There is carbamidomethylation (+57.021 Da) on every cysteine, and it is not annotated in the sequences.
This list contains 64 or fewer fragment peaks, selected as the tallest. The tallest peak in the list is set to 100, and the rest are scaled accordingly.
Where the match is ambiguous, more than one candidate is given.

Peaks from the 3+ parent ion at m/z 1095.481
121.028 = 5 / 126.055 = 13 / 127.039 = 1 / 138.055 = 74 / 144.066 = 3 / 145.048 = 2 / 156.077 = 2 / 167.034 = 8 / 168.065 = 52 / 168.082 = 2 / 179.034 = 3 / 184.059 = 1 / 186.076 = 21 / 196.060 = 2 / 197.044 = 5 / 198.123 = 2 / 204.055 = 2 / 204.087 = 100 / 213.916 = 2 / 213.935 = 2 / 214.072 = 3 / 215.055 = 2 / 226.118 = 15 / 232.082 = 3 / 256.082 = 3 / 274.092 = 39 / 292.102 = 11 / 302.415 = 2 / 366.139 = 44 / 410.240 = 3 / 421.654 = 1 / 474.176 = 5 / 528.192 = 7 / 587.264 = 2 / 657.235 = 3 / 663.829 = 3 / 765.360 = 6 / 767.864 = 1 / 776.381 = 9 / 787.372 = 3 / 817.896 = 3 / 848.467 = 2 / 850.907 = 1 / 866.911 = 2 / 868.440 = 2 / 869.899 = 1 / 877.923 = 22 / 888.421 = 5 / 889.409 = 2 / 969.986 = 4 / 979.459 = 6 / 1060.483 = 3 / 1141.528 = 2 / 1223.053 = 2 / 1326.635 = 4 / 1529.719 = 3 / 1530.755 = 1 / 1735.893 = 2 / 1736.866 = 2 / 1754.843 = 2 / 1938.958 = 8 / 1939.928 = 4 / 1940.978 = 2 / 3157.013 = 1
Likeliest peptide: ALPQPQN[+1548.5448]VTSLLGCTH (confidence 90%)
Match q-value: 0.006
Protein: Hemopexin (HPX, P02790)
Position in protein: 447-462
Taxon: Homo sapiens
Observed mass: 3283.421 Da
Marked peaks: HexNAc oxonium 204.09, HexNAc fragment oxonium 138.06, HexNAc-2H2O oxonium 168.07, HexHexNAc oxonium 366.14, NeuAc-H2O oxonium 274.09, HexNAc-H2O oxonium 186.08, PQ internal 226.12, NeuAc oxonium 292.10, y14^2 776.38, Y1 1938.96, Hex2HexNAc oxonium 528.19, y8 888.42, y4 474.18, y12 1326.64, Y1^2 969.99, HexNAc fragment oxonium 144.07, HexHexNAcNeuAc oxonium 657.24, y7 787.37, y12^2 663.83, b4 410.24, y5 587.26, y1 156.08, Y0^2 868.44, PQ-CO internal 198.12, Y0 1735.89, b8 848.47, y14-NH3^2 767.86

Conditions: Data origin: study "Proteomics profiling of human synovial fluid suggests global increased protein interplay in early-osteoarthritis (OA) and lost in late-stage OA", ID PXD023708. The biological material was derived from Homo sapiens. Recorded for this sample: material: synovial fluid; clinical group: knee osteoarthritis. Protein digestion was performed with trypsin. For these measurements the instrument was Q Exactive HF-X and fragmentation was done by HCD.